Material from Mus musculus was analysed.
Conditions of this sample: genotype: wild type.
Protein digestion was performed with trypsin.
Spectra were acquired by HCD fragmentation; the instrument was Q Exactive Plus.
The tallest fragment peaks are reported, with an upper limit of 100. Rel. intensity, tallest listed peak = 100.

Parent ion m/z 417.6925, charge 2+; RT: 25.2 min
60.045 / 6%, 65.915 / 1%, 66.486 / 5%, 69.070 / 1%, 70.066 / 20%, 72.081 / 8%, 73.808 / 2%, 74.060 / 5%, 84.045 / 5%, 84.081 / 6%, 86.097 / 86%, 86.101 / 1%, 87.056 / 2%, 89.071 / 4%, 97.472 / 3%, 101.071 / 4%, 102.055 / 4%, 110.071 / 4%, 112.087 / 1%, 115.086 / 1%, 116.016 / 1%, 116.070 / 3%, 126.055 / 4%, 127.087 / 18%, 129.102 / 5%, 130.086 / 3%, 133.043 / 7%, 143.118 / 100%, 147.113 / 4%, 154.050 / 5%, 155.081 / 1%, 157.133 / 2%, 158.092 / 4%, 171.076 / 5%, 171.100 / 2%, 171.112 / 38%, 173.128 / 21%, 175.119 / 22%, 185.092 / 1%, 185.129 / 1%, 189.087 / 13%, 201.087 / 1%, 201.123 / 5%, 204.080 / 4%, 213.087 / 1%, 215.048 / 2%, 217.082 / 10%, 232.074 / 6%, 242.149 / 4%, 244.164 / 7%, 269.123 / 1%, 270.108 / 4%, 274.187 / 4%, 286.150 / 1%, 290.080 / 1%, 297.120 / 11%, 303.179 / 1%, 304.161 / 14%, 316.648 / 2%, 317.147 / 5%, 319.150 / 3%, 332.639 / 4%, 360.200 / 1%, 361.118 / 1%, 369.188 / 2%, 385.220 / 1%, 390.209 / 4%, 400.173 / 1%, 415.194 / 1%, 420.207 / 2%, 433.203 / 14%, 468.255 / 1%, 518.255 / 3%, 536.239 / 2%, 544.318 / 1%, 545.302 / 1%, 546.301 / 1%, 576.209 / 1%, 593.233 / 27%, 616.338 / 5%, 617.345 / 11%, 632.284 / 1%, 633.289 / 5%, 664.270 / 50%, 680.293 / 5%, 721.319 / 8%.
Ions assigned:
- y1 +R, 175.119
- y2 +E, 304.161
- y3 +E, 433.203
- y4 +C[Carbamidomethyl], 593.233
- y4^2, 297.120
- y5 +A, 664.270
- y5^2, 332.639
- b2 +GL, 171.112
- b3 +A, 242.149
- y1-NH3, 158.092
- y2-H2O, 286.150
- y3-H2O, 415.194
- y4-NH3, 576.209
- a2, 143.118
- internal LA-CO, 157.133
- internal LA, 185.129
- internal AC[Carbamidomethyl]-CO, 204.080
- internal AC[Carbamidomethyl], 232.074
- internal C[Carbamidomethyl]E, 290.080
- internal AC[Carbamidomethyl]E, 361.118
- immonium E-H2O, 84.045
- immonium L/I, 86.097
- immonium E, 102.055
- immonium R-NH3, 112.087
- immonium C(cam), 133.043
Best candidate: GLAC[Carbamidomethyl]EER, probability 98%
Chemical formula: C32H55N11O13S
Bonds covered: 5 of 6
Protein's organism: Mus musculus